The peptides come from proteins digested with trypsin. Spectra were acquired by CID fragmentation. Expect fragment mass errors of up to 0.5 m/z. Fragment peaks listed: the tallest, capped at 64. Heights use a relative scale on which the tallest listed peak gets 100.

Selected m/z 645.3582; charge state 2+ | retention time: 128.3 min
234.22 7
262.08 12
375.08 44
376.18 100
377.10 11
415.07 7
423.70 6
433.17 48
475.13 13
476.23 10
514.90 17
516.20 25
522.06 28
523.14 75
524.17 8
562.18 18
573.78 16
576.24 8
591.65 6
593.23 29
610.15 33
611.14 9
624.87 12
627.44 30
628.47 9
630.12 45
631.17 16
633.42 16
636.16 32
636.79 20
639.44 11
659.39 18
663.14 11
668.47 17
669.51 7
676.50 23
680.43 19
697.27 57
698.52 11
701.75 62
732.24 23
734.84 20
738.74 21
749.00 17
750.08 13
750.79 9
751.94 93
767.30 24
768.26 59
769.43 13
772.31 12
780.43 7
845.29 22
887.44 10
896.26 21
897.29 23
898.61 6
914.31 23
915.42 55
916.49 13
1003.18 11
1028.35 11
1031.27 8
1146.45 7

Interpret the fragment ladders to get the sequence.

Precursor m/z 645.3582 at 2+ works out to 1288.702 Da neutral mass.

Stepping through the y ions from the C-terminus, beginning from water plus a proton (19.018):
y1 376.18: +357.16 = K(+229.16)
y2 523.14: +146.96 = F
y3 610.15: +87.01 = S
y4 697.27: +87.12 = S
y5 768.26: +70.99 = A
y6 915.42: +147.16 = F
y7 1028.35: +112.93 = L/I
Remaining mass between the last y ion and MH+: 261.36 = tentatively C(+57.02) + T, or F + N, or M(+15.99) + N, order unknown

The b series goes from the N-terminus, and its starting value is a proton (1.007):
b2 262.08: +261.07 = tentatively C(+57.02) + T, or F + N, or M(+15.99) + N, order unknown
b3 375.08: +113.00 = L/I
b4 522.06: +146.98 = F
b5 593.23: +71.17 = A
b7 767.30: +174.07 = a gap consistent with S + S
b8 914.31: +147.01 = F
From the last b ion to the whole peptide (MH+ - H2O): 357.39 = K(+229.16)

That gives (261.07 Da)LFASSFK[TMT6plex]; these steps do not settle the rest. I and L are not distinguished.

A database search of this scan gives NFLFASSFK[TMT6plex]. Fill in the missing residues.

The gap of 261.07 is NF, calculated 261.111.
Its calculated mass is 1288.702 Da, and the precursor gives 1288.702.

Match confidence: 0.99
Peak identities: b2 (262.08), b3 (375.08), y1 (376.18), y1 isotope (377.10), y7++ (514.90), b4 (522.06), y2 (523.14), y2 isotope (524.17), b5-NH3 (576.24), b5 (593.23), y3 (610.15), y3 isotope (611.14), parent-H2O++ (636.16), b6-NH3 (663.14), y4 (697.27), b7 (767.30), y5 (768.26), y5 isotope (769.43), b8-H2O (896.26), b8-NH3 (897.29), b8 (914.31), y6 (915.42), y6 isotope (916.49), y7 (1028.35)